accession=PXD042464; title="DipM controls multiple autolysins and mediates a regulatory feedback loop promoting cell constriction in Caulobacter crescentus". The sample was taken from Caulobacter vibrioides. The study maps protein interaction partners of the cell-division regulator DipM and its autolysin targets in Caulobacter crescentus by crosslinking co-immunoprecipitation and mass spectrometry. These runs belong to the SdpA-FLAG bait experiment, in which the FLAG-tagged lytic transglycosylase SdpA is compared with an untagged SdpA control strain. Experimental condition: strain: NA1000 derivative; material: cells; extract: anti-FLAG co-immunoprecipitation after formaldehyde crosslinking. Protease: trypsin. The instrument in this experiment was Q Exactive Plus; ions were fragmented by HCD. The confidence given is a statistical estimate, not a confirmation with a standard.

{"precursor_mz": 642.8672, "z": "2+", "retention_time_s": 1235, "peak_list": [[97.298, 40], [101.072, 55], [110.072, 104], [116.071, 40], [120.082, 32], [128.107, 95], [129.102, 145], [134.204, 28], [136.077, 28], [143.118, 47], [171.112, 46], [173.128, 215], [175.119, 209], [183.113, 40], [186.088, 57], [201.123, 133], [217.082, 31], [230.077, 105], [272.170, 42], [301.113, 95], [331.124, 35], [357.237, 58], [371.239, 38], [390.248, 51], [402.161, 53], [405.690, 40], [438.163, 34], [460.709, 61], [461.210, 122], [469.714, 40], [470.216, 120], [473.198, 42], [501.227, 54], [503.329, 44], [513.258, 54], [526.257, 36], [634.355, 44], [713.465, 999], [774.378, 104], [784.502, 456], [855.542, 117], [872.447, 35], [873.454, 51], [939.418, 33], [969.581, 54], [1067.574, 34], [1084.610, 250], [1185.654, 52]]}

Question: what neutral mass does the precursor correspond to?
Mass (neutral) 1283.720 Da, computed as (m/z − 1.00728) × 2.

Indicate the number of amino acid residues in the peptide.
12 amino acid residues.

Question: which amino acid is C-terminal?
Arginine, symbol R.

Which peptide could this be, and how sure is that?
VTDNAAPLLSKR (0.99)

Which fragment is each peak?
173.128 -> a2, 175.119 -> y1, 183.113 -> b2-H2O, 186.088 -> int NA, 201.123 -> b2, 217.082 -> int TD, 230.077 -> int DN, 301.113 -> int DNA, 331.124 -> int TDN, 357.237 -> y6 2+, 390.248 -> y3, 402.161 -> int TDNA, 501.227 -> b5, 503.329 -> y4, 634.355 -> precursor-NH3 2+, 713.465 -> y6, 784.502 -> y7, 855.542 -> y8, 969.581 -> y9, 1067.574 -> y10-NH3, 1084.610 -> y10, 1185.654 -> y11